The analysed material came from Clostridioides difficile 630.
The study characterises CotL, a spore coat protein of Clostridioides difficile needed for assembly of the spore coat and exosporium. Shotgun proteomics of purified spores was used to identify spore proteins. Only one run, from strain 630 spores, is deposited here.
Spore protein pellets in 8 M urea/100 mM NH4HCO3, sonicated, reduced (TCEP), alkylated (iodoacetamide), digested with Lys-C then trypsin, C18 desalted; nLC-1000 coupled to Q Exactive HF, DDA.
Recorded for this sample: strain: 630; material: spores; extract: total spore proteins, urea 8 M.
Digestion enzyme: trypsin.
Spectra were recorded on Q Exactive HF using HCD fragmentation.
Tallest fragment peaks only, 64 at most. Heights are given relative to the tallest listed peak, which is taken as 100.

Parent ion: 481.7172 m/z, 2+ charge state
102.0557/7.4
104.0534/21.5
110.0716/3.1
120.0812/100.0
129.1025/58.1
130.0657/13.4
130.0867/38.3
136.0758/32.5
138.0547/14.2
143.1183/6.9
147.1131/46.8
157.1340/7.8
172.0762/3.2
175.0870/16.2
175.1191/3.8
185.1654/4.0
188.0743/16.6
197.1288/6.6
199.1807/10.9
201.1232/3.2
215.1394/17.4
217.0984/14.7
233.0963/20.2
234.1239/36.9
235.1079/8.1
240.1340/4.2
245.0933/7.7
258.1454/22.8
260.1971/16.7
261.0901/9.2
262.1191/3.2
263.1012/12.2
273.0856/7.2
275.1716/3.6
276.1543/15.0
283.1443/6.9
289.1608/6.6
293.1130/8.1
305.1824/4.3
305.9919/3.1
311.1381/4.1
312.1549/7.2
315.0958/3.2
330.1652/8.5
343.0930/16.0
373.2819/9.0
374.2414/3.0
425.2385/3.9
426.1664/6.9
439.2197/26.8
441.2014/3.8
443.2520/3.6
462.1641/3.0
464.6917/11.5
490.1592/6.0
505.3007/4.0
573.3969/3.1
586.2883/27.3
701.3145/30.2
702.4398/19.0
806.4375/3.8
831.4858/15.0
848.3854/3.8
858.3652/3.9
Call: NFDFYEK (confidence 99%)
PTMs: none | Share of listed intensity explained: 58% | Species: Clostridioides difficile | Measured neutral mass: 961.420 Da | Residues the ladder does not order: none
Labelled peaks: y1 (147.1131); y2 (276.1543); y3 (439.2197); y4 (586.2883); y5 (701.3145); y6 (848.3854); b2 (262.1191); y1-H2O (129.1025); y1-NH3 (130.0867); y2-H2O (258.1454); b2-NH3 (245.0933); a2 (234.1239); internal FD-CO (235.1079); internal FD (263.1012); internal FY-CO (283.1443); internal YE (293.1130); internal FY (311.1381); internal DFY (426.1664); immonium E (102.0557); immonium F (120.0812); immonium Y (136.0758)